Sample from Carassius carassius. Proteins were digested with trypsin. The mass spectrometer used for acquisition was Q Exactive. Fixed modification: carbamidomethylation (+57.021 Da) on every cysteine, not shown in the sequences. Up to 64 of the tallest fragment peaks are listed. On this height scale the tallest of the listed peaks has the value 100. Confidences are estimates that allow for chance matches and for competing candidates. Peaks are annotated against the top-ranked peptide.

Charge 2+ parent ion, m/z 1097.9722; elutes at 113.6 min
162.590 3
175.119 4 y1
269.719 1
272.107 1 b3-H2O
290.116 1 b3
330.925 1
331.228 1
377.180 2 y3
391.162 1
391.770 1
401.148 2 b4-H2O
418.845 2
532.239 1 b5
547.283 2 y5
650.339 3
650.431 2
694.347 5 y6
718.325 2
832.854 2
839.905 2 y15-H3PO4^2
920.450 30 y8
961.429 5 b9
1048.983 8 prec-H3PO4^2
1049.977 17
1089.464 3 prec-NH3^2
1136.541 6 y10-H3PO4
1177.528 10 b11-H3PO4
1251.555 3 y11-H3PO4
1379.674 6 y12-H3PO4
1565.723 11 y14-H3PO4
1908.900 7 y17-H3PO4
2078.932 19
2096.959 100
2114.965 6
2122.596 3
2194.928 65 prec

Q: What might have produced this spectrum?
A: GMTELGEKDFS[Phospho]PEFGLSDR 99%